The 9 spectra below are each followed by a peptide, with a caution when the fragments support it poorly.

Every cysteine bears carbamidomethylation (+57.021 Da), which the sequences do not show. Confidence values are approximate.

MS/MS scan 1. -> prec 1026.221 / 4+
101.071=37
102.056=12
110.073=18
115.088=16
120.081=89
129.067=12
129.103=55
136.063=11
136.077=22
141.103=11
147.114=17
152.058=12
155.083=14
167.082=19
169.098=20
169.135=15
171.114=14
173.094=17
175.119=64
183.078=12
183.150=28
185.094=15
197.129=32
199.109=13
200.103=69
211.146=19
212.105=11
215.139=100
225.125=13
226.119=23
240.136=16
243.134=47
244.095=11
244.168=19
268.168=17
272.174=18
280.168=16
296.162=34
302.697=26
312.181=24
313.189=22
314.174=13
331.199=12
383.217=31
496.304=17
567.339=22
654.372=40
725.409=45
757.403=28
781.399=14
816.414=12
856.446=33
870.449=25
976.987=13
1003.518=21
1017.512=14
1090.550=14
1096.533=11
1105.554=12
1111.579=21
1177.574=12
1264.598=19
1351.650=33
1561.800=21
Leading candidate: unknown

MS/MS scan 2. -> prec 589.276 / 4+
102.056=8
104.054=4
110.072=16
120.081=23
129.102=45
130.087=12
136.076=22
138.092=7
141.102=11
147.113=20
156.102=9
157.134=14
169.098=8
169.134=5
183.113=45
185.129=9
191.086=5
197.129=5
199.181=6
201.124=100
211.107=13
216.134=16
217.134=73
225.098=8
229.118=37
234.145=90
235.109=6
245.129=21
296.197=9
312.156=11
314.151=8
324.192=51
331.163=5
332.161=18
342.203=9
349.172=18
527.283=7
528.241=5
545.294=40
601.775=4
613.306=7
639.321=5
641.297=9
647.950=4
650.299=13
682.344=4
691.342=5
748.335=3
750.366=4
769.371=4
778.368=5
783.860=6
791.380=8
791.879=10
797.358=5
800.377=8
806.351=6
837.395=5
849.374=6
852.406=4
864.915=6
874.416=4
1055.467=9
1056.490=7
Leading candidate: unidentified

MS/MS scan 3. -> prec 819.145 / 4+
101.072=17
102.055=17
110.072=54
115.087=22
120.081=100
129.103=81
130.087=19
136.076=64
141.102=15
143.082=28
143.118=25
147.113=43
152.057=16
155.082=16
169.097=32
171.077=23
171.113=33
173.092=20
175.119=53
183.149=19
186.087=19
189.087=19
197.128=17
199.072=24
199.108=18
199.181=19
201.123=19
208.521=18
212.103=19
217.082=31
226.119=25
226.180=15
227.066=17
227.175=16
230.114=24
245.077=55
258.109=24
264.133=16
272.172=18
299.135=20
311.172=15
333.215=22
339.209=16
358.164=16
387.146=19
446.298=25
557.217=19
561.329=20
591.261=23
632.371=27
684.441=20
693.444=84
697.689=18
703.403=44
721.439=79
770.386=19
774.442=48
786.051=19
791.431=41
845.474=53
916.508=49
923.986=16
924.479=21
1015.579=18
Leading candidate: no peptide assigned

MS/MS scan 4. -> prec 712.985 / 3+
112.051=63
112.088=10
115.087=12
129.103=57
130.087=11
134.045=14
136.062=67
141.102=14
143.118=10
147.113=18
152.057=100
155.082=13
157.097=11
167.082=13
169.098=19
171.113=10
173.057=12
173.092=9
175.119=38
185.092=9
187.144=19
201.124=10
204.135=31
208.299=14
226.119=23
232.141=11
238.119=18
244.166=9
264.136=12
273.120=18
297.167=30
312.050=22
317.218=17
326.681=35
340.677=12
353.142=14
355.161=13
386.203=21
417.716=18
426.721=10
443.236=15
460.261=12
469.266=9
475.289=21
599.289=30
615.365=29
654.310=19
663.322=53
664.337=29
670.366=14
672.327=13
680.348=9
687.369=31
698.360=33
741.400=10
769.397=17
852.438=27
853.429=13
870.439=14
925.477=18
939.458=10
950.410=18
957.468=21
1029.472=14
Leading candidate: not identified

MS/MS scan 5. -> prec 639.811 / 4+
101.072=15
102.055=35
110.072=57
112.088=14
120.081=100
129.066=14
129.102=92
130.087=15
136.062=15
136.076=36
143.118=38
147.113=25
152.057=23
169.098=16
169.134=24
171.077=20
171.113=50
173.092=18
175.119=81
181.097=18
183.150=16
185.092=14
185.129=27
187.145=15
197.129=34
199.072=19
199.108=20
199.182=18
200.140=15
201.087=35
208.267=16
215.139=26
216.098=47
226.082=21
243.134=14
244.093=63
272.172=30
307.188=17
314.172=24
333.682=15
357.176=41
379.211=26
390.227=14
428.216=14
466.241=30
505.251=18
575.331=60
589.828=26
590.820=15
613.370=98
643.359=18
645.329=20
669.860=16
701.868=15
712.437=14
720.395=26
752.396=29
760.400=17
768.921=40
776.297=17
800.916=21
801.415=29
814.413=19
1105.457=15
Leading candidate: unassigned

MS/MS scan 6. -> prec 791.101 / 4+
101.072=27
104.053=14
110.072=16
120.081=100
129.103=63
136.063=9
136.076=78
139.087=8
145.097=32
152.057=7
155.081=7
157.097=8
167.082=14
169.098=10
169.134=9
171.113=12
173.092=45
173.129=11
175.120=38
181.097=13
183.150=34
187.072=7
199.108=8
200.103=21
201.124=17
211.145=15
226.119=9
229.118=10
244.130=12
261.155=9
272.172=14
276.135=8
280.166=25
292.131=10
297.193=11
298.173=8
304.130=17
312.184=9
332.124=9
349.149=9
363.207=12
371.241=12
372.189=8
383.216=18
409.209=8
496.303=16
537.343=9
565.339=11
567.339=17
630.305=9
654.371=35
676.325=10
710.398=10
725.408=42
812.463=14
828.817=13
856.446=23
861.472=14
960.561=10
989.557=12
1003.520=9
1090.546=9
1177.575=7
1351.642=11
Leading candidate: not identified

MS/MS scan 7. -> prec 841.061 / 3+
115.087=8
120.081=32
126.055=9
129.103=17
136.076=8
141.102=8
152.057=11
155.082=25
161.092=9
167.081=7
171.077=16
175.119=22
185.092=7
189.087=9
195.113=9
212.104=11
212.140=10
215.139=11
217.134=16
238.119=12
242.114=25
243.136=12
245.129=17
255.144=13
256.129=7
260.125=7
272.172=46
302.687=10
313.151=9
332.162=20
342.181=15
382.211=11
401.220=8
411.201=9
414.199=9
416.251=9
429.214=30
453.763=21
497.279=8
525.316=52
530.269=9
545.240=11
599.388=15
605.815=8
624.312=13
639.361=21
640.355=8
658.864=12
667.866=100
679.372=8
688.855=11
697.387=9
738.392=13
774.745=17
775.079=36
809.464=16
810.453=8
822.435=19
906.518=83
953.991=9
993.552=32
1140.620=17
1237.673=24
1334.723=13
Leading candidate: not identified

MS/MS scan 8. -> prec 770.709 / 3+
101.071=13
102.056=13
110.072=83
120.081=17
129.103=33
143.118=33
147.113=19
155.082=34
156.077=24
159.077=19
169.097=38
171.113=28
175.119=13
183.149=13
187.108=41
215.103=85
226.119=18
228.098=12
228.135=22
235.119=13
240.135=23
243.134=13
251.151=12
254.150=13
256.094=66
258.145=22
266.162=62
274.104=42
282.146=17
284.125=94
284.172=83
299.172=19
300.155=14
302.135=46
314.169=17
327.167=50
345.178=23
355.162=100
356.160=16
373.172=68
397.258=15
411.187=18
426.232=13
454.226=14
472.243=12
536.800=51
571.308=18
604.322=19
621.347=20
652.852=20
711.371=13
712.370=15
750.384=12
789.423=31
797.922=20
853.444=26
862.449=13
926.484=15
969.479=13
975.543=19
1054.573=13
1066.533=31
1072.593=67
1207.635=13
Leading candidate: VDSAVQGLEATS(+79.97)PPKESHIHK
Conf.: 98%
Modifications: phosphorylation on S12; Calculated monoisotopic mass: 2309.1053 Da; Bond coverage: 11 of 20
Marked peaks:
m/z 101.071: Q immonium
m/z 102.056: E immonium
m/z 110.072: H immonium
m/z 129.103: y1-H2O
m/z 143.118: internal-AV-CO
m/z 147.113: y1
m/z 159.077: internal-SA
m/z 171.113: internal-AV
m/z 187.108: a2
m/z 215.103: b2
m/z 228.135: internal-VQ
m/z 240.135: internal-KE-H2O
m/z 243.134: internal-LE
m/z 251.151: internal-HI
m/z 256.094: internal-DSA-H2O
m/z 258.145: internal-KE
m/z 266.162: y2-H2O
m/z 274.104: internal-DSA
m/z 282.146: internal-GLE-H2O
m/z 284.125: b3-H2O
m/z 284.172: y2
m/z 299.172: internal-AVQ
m/z 300.155: internal-GLE
m/z 302.135: b3
m/z 314.169: internal-LEA
m/z 345.178: a4
m/z 355.162: b4-H2O
m/z 356.160: b4-H2O M+1
m/z 373.172: b4
m/z 397.258: y3
m/z 454.226: b5-H2O
m/z 472.243: b5
m/z 536.800: y9++
m/z 571.308: y10-H3PO4++
m/z 604.322: y5-NH3
m/z 621.347: y5
m/z 750.384: y6
m/z 969.479: y17++
m/z 975.543: y8
m/z 1054.573: y9-H2O
m/z 1072.593: y9

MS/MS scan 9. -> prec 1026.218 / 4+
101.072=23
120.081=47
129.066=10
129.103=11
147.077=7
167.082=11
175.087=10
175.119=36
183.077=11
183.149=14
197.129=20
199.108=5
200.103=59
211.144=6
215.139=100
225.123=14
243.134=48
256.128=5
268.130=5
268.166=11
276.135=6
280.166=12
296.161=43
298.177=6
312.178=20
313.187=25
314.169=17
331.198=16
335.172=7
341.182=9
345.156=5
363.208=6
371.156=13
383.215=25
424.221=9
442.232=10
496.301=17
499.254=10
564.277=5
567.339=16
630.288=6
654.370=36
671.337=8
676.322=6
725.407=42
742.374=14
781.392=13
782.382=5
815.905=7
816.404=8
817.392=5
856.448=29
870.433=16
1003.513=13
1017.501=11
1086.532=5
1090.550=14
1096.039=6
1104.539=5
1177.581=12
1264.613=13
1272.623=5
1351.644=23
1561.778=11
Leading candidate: unassigned

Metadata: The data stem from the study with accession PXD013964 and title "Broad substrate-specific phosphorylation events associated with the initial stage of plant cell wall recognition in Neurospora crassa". Taxon: Neurospora crassa. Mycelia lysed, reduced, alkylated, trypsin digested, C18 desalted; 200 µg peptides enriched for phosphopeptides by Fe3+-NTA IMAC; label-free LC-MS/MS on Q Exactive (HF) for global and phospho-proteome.